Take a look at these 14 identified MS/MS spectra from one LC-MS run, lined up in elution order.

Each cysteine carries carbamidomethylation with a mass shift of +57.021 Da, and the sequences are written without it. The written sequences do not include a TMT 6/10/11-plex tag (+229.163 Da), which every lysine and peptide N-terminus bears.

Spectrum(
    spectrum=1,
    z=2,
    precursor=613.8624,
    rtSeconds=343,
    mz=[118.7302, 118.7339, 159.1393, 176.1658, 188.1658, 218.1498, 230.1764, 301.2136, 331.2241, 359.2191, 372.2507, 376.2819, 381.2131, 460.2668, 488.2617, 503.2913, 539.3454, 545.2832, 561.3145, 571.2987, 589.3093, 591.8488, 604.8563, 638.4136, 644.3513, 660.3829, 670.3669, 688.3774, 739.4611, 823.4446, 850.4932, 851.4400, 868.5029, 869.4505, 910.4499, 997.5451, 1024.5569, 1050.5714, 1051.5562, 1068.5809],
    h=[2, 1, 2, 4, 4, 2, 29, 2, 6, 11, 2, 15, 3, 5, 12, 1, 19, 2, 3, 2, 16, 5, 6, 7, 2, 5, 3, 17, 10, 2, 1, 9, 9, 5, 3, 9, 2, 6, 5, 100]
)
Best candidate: AAMYGQK
ID confidence: fairly high
Ion assignments:
b2	372.2507
y1	376.2819
b3	503.2913
parent-H2O^2	604.8563
b6	851.4400

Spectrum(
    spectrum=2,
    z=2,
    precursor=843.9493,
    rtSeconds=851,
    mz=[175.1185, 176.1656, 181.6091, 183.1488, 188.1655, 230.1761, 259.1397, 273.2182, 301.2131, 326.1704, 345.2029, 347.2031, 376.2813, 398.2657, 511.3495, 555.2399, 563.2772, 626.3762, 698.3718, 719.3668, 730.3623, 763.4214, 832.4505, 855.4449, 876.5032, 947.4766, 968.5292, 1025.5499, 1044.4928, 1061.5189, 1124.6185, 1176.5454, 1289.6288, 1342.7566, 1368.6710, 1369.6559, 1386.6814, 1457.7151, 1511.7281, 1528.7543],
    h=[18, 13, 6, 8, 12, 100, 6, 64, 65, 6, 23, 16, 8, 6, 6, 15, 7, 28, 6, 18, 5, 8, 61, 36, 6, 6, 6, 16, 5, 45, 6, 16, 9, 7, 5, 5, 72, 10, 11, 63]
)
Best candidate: APLDNDIGVSEATR
ID confidence: high
Ion assignments:
y1	175.1185
y2-NH3	259.1397
int. PLD	326.1704
y3	347.2031
int. PLDND	555.2399
y5	563.2772
b4	626.3762
y7	719.3668
y8	832.4505
b6	855.4449
y9	947.4766
b7	968.5292
b8	1025.5499
y10-NH3	1044.4928
y10	1061.5189
b9	1124.6185
y11	1176.5454
y12	1289.6288
y13-H2O	1368.6710
y13-NH3	1369.6559
y13	1386.6814

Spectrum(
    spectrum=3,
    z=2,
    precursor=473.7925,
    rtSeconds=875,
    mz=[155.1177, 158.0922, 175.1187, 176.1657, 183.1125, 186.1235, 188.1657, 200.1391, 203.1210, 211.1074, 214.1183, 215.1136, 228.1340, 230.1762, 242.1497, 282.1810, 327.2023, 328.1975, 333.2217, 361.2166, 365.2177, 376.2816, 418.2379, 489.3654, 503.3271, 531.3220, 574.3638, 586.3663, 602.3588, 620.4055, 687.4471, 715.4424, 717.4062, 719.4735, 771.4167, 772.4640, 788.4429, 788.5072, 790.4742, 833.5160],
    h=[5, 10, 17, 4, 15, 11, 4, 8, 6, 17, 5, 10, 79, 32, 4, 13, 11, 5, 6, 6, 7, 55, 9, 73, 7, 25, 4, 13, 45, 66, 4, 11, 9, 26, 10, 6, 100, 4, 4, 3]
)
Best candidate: MGLALGR
ID confidence: high
Ion assignments:
y1-NH3	158.0922
y1	175.1187
y2-NH3	215.1136
int. GLA	242.1497
y3-NH3	328.1975
a1	333.2217
b1	361.2166
b2	418.2379
a3	503.3271
b3	531.3220
a4	574.3638
y6	586.3663
b4	602.3588
a5	687.4471
b5	715.4424
b6	772.4640

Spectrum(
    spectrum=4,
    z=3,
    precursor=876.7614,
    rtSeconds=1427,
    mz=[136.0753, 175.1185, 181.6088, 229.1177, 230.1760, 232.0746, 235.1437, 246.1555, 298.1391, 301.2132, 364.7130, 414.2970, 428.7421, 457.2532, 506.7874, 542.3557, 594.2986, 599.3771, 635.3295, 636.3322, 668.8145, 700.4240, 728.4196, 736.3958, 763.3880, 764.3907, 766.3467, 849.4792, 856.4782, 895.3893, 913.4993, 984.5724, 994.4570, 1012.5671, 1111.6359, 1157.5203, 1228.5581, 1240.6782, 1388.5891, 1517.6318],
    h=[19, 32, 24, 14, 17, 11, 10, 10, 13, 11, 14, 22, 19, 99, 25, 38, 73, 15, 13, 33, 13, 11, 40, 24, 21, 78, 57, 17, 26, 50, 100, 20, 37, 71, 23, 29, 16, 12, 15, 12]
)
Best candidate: ALQGEQGVVECAYVEGDGQYAR
ID confidence: high
Ion assignments:
immonium Y	136.0753
y1	175.1185
int. VE	229.1177
int. CA	232.0746
y2	246.1555
b1	301.2132
b2	414.2970
b3	542.3557
y5	594.2986
b4	599.3771
a5	700.4240
b5	728.4196
y7	766.3467
b6	856.4782
y8	895.3893
b7	913.4993
a8	984.5724
y9	994.4570
b8	1012.5671
b9	1111.6359
y10	1157.5203
y11	1228.5581
b10	1240.6782
y12	1388.5891
y13	1517.6318

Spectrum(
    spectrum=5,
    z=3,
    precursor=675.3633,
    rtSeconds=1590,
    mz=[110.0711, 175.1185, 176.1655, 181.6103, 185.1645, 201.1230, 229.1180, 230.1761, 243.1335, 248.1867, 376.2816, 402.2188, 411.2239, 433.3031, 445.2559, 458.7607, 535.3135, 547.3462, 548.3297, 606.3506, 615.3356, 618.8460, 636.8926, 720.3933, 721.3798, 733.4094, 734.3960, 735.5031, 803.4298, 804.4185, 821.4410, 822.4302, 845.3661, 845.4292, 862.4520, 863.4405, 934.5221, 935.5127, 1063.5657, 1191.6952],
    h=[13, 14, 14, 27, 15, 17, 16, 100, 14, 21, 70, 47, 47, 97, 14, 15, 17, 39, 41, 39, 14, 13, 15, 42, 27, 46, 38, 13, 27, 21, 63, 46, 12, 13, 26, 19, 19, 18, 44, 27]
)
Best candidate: FTGANTLEVEGENGK
ID confidence: high
Ion assignments:
int. EV-CO	201.1230
int. EV	229.1180
int. LE	243.1335
y1	376.2816
y2	433.3031
b3	535.3135
y3	547.3462
b4	606.3506
b5	720.3933
y5	733.4094
b6-H2O	803.4298
b6-NH3	804.4185
b6	821.4410
y6-NH3	845.4292
y6	862.4520
b7	934.5221
b8	1063.5657

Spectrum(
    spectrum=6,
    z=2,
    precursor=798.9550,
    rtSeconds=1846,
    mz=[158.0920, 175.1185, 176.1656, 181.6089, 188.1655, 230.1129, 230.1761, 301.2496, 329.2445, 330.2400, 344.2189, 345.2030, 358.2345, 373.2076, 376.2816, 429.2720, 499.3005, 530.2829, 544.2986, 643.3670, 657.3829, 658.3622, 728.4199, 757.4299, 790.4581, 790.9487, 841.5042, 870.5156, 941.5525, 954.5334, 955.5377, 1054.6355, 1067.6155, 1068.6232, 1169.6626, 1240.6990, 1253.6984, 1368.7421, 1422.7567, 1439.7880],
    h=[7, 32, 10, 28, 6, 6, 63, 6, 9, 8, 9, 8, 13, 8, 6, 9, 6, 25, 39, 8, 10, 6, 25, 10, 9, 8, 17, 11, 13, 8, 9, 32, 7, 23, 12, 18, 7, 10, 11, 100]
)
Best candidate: NADLPLAQAAIDR
ID confidence: fairly high
Ion assignments:
y1-NH3	158.0920
y1	175.1185
b1	344.2189
b3	530.2829
b4	643.3670
y9	954.5334
y9 iso1	955.5377
y10	1067.6155
y12	1253.6984
b12	1422.7567

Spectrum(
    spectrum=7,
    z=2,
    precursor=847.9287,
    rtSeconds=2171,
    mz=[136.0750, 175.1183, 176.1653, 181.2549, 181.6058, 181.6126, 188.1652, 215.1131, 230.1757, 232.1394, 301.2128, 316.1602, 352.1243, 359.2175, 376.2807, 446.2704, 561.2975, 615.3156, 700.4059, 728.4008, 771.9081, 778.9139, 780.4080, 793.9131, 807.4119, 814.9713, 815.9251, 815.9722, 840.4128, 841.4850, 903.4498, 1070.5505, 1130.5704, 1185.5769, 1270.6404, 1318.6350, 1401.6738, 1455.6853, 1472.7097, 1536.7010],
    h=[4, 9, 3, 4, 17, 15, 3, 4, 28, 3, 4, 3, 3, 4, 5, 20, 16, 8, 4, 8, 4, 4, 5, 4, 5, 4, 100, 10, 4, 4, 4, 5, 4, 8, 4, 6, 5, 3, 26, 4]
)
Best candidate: M[+15.9949]GMNIINDDITGR
ID confidence: fairly high
Ion assignments:
y1	175.1183
y2-NH3	215.1131
y2	232.1394
y3-NH3	316.1602
y4	446.2704
y5	561.2975
parent-CH4SO^2	815.9251
y8	903.4498
b8-CH4SO	1070.5505
y10	1130.5704
b9-CH4SO	1185.5769
y12	1318.6350

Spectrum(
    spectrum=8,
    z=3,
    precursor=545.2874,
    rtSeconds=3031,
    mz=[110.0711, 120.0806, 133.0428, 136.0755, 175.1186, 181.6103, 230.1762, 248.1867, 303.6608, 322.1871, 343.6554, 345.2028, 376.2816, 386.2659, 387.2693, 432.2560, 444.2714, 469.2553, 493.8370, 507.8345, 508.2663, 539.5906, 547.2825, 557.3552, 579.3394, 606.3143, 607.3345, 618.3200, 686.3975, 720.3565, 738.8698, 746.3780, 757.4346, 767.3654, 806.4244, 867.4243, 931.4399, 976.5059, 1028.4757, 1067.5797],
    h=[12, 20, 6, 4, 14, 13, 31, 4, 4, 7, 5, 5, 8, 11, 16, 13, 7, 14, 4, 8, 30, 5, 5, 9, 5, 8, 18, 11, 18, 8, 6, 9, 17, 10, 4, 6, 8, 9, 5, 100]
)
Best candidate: DVLEAMQADSGIR
ID confidence: high
Ion assignments:
y1	175.1186
b1	345.2028
y4	432.2560
b2	444.2714
y5	547.2825
b3	557.3552
y6	618.3200
b4	686.3975
y7	746.3780
b5	757.4346
y9-NH3	931.4399

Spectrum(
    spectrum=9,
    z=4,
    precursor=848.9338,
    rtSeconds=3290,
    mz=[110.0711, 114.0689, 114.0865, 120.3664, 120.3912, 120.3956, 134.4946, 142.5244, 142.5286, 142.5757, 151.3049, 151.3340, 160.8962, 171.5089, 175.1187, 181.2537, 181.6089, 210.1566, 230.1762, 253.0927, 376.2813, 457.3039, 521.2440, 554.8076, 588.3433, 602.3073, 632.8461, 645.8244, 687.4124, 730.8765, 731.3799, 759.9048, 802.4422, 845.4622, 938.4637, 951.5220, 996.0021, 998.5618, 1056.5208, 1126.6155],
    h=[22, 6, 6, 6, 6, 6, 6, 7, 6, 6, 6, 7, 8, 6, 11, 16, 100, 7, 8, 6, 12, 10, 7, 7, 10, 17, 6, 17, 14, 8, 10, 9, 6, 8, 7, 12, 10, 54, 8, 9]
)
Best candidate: QVMVYTHDSIGLGEDGPTHQPVEQVASLR
ID confidence: fairly high
Ion assignments:
immonium H	110.0711
y1	175.1187
int. HD	253.0927
b2	457.3039
y10-H2O^2	554.8076
b3	588.3433
b8^2	602.3073
b9^2	645.8244
b4	687.4124
b11^2	730.8765
y13^2	731.3799
y14^2	759.9048
y7	802.4422
b6	951.5220
y9	998.5618
b18-H2O^2	1056.5208
y10	1126.6155

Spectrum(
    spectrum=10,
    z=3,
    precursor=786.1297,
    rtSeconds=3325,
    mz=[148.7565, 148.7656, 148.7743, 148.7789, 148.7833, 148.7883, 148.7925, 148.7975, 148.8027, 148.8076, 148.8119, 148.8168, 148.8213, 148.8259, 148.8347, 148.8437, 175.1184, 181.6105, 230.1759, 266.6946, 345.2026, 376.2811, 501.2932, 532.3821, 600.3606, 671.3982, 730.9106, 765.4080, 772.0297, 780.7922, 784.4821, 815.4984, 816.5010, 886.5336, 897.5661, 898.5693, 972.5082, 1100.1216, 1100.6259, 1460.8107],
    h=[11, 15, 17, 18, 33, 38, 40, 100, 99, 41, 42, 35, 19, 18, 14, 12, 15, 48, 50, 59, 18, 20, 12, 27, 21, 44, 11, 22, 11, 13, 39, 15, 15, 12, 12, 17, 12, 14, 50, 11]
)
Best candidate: DVGVAIIGQTSSLAPADKR
ID confidence: high
Ion assignments:
y1	175.1184
y2^2	266.6946
b1	345.2026
b3	501.2932
y2	532.3821
b4	600.3606
b5	671.3982
b6	784.4821
y5	815.4984
y5 iso1	816.5010
y6	886.5336
b7	897.5661

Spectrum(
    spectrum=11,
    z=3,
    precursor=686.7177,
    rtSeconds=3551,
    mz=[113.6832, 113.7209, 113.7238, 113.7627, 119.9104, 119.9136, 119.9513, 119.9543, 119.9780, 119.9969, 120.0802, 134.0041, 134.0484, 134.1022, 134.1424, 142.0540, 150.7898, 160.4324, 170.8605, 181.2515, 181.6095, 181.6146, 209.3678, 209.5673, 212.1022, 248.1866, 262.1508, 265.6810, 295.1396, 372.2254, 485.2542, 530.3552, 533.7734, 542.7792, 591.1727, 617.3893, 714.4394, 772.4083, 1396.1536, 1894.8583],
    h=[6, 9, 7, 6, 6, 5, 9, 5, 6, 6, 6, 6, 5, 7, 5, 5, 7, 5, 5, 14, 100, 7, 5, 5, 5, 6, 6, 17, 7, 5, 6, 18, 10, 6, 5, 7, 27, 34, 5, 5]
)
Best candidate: INAEDPNTFLPSPGK
ID confidence: fairly high
Ion assignments:
immonium F	120.0802
y3^2	265.6810
y3	530.3552
y4	617.3893
y5	714.4394
b5	772.4083

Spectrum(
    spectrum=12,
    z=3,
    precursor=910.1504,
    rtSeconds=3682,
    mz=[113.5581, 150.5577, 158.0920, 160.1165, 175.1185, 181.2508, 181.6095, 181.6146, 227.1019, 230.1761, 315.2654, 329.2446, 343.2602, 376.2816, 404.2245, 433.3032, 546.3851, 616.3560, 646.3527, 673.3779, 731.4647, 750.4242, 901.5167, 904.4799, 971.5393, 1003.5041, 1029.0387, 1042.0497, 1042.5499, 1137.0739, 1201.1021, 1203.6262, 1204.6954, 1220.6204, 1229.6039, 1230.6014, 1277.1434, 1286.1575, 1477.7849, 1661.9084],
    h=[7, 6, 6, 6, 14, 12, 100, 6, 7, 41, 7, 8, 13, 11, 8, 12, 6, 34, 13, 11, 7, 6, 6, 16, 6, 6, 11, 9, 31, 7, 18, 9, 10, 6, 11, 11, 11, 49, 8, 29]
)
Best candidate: VQSELGQSLATRPELEDIEASAR
ID confidence: fairly high
Ion assignments:
y1-NH3	158.0920
y1	175.1185
b1	329.2446
y4	404.2245
y6	646.3527
b4	673.3779
b12^2	750.4242
parent-NH3^3	904.4799
b7	971.5393
y9	1003.5041
b17^2	1042.0497
y11	1229.6039
y11 iso1	1230.6014

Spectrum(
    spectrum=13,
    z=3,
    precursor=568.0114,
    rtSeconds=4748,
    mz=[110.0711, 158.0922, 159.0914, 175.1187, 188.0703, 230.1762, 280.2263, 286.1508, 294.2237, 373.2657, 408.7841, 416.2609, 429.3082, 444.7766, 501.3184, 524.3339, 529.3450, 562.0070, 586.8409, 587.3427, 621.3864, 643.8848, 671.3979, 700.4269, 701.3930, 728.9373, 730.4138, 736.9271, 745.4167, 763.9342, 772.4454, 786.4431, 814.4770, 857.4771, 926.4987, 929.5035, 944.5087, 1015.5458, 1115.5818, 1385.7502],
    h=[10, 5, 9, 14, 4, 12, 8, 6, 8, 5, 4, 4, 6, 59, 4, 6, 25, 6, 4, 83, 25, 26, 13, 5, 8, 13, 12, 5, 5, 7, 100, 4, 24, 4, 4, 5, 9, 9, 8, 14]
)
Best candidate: KWDLGDIIGAR
ID confidence: high
Ion assignments:
y1-NH3	158.0922
immonium W	159.0914
y1	175.1187
y3-NH3	286.1508
y4	416.2609
y5	529.3450
parent-H2O^3	562.0070
b7^2	643.8848
b8^2	700.4269
y7	701.3930
b9^2	728.9373
y8	814.4770
y9	929.5035
y10	1115.5818

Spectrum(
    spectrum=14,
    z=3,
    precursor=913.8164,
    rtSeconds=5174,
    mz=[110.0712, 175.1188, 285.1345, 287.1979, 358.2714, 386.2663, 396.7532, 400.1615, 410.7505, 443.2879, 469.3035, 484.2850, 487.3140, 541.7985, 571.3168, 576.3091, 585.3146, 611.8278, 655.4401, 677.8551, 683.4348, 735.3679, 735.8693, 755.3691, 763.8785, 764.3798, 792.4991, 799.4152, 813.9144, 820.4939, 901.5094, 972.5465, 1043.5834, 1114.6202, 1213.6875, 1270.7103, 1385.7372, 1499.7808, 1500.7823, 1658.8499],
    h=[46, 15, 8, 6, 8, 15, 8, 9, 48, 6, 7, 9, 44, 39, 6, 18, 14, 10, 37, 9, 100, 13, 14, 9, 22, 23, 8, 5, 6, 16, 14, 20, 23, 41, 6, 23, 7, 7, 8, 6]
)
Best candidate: GVTPVHFDSANDGVAAASEAVNLLR
ID confidence: high
Ion assignments:
immonium H	110.0712
y1	175.1188
int. HF	285.1345
a2	358.2714
b2	386.2663
int. HFD	400.1615
b6^2	410.7505
b3-H2O	469.3035
b7^2	484.2850
b3	487.3140
b8^2	541.7985
b9-H2O^2	576.3091
b9^2	585.3146
b10-H2O^2	611.8278
a5	655.4401
b11^2	677.8551
b5	683.4348
b12^2	735.3679
b12^2 iso1	735.8693
b13-NH3^2	755.3691
b13^2	763.8785
b13^2 iso1	764.3798
a6	792.4991
b6	820.4939
y8	901.5094
y9	972.5465
y10	1043.5834
y11	1114.6202
y12	1213.6875
y13	1270.7103
y14	1385.7372
y15	1499.7808
y15 iso1	1500.7823

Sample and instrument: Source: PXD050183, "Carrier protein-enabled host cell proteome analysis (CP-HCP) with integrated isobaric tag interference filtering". Organism of origin: Escherichia coli. Recorded for this sample: strain: DH5-alpha; material: cell lysate digest; medium: LB broth. Proteins were digested with trypsin. The spectra come from Orbitrap Fusion, and fragmentation was by HCD.